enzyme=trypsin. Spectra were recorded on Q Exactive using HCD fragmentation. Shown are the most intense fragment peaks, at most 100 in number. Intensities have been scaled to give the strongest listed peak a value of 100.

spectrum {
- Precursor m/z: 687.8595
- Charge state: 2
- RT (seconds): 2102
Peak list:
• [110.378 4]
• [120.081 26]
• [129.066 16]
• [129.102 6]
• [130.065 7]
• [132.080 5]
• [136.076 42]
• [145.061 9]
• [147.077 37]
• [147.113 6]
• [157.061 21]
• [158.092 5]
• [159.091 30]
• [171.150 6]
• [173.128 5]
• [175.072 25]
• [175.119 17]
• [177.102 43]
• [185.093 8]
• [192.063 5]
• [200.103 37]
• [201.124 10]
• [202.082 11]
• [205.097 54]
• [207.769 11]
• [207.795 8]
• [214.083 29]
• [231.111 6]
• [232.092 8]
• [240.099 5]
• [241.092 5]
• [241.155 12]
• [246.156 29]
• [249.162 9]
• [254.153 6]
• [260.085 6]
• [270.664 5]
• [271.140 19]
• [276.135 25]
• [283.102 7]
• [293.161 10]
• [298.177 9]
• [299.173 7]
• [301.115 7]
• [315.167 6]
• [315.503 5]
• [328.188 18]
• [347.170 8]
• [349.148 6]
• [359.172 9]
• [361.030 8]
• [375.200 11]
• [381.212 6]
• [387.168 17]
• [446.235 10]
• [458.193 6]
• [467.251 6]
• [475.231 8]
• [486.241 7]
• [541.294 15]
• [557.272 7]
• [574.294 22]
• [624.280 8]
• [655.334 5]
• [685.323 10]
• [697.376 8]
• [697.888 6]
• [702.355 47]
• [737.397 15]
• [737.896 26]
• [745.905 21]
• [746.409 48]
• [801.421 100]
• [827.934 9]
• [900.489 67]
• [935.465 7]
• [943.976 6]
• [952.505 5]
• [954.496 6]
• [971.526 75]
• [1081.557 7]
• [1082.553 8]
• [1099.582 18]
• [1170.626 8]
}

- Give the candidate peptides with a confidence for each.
    GFAQAVVQQAEAR [very strong, 99%]

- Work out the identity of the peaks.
  y1 (175.12), y2 (246.16), y3 (375.20), y4 (446.24), y6 (702.36), y8 (900.49), y9 (971.53), y10 (1099.58), y11 (1170.63), b2 (205.10), b3 (276.14), b5 (475.23), b6 (574.29), b8 (801.42), y1-NH3 (158.09), y6-NH3 (685.32), y9-NH3 (954.50), y10-NH3 (1082.55), y10-H2O^2+ (541.29), b4-NH3 (387.17), b6-NH3 (557.27), a2 (177.10), internal-AQ (200.10), internal-AQA (271.14), internal-QAV (299.17), internal-FAQ (347.17), imm F (120.08)

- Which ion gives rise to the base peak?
  m/z 801.421 is due to b8, that is, the first 8 residues (GFAQAVVQ), charge 1+.

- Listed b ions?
  b2, b3, b5, b6 and b8.